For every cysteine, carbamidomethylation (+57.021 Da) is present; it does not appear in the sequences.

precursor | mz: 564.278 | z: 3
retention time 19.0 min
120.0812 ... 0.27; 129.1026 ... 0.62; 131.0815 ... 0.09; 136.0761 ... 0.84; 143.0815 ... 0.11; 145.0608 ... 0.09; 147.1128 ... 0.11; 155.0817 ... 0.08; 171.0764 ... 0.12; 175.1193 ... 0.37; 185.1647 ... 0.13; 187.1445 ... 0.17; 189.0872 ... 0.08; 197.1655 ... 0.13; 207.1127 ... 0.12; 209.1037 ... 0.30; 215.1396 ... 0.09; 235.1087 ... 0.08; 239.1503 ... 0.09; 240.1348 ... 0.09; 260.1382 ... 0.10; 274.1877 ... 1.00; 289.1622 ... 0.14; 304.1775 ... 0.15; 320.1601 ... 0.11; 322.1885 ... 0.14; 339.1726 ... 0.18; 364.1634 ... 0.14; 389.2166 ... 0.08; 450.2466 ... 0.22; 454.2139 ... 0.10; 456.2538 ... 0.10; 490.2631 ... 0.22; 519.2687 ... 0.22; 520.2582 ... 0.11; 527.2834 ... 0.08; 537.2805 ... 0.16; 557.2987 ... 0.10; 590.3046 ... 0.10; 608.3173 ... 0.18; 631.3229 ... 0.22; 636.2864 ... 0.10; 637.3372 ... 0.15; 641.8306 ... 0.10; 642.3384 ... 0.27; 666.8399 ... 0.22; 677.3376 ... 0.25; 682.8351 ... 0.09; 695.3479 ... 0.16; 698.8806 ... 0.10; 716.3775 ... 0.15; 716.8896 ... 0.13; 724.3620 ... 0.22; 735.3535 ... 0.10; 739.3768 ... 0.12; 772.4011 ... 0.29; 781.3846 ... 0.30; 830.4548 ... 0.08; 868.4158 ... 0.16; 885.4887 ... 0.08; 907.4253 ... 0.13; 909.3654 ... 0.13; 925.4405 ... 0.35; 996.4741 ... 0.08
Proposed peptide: HALQSASAGSGSFTDVR (firm)
Modifications: none
Backbone bonds with an ion: 15 of 16
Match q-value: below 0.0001
From protein: Fibronectin (Fn1, P11276)
Organism: Mus musculus
Measured neutral mass: 1689.812 Da
Order not fixed by the main ion series: H1-A2
Annotation:
  120.0812 imm F
  145.0608 GS internal
  175.1193 y1
  207.1127 SF-CO internal
  209.1037 b2
  235.1087 SF internal
  260.1382 b5-H2O²⁺
  274.1877 y2
  304.1775 b3-H2O
  322.1885 b3
  339.1726 b7-H2O²⁺
  389.2166 y3
  450.2466 b4
  454.2139 y9-H2O²⁺
  490.2631 y4
  519.2687 b5-H2O
  520.2582 b5-NH3
  537.2805 b5
  590.3046 b6-H2O
  608.3173 b6
  637.3372 y5
  677.3376 b7-H2O
  695.3479 b7
  724.3620 y6
  781.3846 y7
  868.4158 y8
  907.4253 y9-H2O
  925.4405 y9
  996.4741 y10

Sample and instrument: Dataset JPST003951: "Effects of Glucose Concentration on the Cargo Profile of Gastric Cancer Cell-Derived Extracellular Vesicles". Origin (species): Mus musculus. The study asks how glucose availability shapes the cargo of extracellular vesicles released by gastric cancer cells. GAN-KP mouse gastric cancer cells were cultured in normal glucose, high glucose or long-term high glucose (a model of chronic diabetes), and EVs from the conditioned media were profiled by proteomics and transcriptomics. The sample: strain: GAN-KP gastric cancer cells; material: extracellular vesicles from conditioned medium. The enzyme used for digestion was trypsin. Acquired on Q Exactive.